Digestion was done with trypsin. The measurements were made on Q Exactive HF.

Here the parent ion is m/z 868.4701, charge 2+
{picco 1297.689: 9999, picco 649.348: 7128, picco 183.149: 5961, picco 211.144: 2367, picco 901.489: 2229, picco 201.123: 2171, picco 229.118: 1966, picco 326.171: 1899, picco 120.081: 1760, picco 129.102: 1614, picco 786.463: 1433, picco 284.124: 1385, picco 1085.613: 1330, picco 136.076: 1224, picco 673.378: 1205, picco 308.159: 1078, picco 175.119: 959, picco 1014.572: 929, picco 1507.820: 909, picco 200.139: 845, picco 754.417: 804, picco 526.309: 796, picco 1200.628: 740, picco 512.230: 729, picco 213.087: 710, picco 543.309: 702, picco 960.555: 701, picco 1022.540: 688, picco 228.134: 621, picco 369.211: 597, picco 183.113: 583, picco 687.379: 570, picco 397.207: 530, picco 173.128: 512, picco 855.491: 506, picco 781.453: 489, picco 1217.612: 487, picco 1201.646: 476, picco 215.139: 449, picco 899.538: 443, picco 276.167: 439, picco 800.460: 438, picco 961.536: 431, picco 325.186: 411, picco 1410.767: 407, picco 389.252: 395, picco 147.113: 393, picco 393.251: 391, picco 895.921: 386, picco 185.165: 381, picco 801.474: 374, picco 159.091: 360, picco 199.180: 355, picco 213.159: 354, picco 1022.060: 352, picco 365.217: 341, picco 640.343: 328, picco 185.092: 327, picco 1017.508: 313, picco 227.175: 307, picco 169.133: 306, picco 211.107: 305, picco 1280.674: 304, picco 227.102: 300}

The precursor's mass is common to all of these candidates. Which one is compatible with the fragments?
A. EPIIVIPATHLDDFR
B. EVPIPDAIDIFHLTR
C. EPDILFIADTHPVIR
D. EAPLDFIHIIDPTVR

B, that is, EVPIPDAIDIFHLTR.

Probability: 0.99
Fragment annotation: 120.081 [imm(F)]; 175.119 [y1+]; 183.149 [internal PI-CO]; 185.092 [internal PD-CO]; 201.123 [a2+]; 211.107 [b2-H2O+]; 211.144 [internal PI]; 213.087 [internal PD]; 215.139 [internal LT]; 229.118 [b2+]; 276.167 [y2+]; 284.124 [internal PDA]; 308.159 [b3-H2O+]; 326.171 [b3+]; 389.252 [y3+]; 397.207 [internal IPDA]; 526.309 [y4+]; 543.309 [y9++]; 640.343 [y11-H2O++]; 649.348 [y11++]; 673.378 [y5+]; 754.417 [y13++]; 786.463 [y6+]; 901.489 [y7+]; 1014.572 [y8+]; 1085.613 [y9+]; 1200.628 [y10+]; 1280.674 [y11-NH3+]; 1297.689 [y11+]; 1410.767 [y12+]; 1507.820 [y13+]